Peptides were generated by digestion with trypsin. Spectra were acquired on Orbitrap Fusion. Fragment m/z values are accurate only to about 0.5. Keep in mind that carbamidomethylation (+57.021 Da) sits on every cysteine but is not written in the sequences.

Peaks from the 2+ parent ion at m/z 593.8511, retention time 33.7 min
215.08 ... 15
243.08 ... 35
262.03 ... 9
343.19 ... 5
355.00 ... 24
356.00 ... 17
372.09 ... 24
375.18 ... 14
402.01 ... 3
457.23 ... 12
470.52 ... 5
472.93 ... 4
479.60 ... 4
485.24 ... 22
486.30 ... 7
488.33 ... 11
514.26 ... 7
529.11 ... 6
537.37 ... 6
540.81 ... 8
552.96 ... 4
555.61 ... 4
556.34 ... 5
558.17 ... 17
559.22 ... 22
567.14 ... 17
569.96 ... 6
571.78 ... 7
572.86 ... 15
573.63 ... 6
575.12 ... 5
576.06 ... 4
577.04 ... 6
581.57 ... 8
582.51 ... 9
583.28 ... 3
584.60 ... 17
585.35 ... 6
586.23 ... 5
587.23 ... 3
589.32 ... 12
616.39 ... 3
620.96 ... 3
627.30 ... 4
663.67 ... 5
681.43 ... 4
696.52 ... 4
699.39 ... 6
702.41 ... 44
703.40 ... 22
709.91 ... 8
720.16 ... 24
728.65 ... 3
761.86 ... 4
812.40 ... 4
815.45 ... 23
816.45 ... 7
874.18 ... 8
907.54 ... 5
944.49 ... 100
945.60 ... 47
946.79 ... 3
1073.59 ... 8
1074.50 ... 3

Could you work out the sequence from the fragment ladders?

The neutral mass of the precursor (m/z 593.8511, 2+) is 1185.688 Da.

y series, read from the C-terminus, beginning at water plus a proton (19.018):
y2 262.03: +243.01 = possibly D + K/Q, or E + N, or G + W, or R + S
y3 375.18: +113.15 = L/I
y4 488.33: +113.15 = L/I
y5 589.32: +100.99 = T
y6 702.41: +113.09 = L/I
y7 815.45: +113.04 = L/I
y8 944.49: +129.04 = E
y9 1073.59: +129.10 = E
Whole peptide (MH+) minus the last y ion: 113.10 = L/I

Reading the b ions from the N-terminus, with a proton (1.007) as the start:
b2 243.08: +242.07 = possibly E + L/I, or K/Q + N
b3 372.09: +129.01 = E
b4 485.24: +113.15 = L/I
b6 699.39: +214.15 = possibly D + V, or L/I + T
b7 812.40: +113.01 = L/I
Gap between the last b ion and the whole peptide (MH+, less water): 356.28 = a gap, not read here

Together the steps give LEELLTLL[243.01 Da], with each open stretch written as its mass. L stands for leucine or isoleucine, which have the same mass.

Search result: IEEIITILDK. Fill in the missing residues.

Gap 243.01 -> DK (243.122)
The whole peptide comes to 1185.686 Da, against 1185.688 measured.

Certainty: almost certain
Identified fragments: 262.03 = y2, 375.18 = y3, 488.33 = y4, 589.32 = y5, 702.41 = y6, 815.45 = y7, 944.49 = y8, 472.93 = y8++, 1073.59 = y9, 537.37 = y9++, 243.08 = b2, 372.09 = b3, 485.24 = b4, 699.39 = b6, 812.40 = b7, 681.43 = b6-H2O, 907.54 = b8-H2O, 215.08 = a2, 457.23 = a4, 486.30 = b4 M+1, 703.40 = y6 M+1, 816.45 = y7 M+1, 945.60 = y8 M+1, 1074.50 = y9 M+1